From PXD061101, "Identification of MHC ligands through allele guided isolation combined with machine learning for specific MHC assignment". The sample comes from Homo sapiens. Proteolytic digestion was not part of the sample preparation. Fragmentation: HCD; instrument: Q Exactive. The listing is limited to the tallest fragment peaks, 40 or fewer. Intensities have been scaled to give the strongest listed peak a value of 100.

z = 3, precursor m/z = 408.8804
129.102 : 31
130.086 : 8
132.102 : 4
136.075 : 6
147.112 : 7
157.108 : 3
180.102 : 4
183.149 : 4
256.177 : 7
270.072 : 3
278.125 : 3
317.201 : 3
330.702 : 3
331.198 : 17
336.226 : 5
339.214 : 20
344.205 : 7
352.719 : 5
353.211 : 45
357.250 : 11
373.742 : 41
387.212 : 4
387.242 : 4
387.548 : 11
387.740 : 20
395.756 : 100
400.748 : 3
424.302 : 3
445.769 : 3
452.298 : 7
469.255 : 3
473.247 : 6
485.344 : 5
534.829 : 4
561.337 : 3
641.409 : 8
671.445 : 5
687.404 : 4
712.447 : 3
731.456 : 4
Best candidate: M[Oxidation]DGSFSVKPLK (strong)
Modifications: oxidation on M1
Calculated mass: 1223.6220 Da
Mass error: -2.2 ppm
Backbone bonds with an ion: 4 of 10
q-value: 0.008
Protein: E3 ubiquitin-protein ligase MGRN1 (MGRN1, O60291)
Order not shown by the fragments: M1-F5, S6-V7, P9-L10
Peak identities:
- 147.11: y1 +K
- 357.25: y3 +PL
- 485.34: y4 +K
- 671.45: y6 +SV
- 336.23: y6^2
- 129.10: y1-H2O
- 130.09: y1-NH3
- 387.55: precursor-CH4SO^3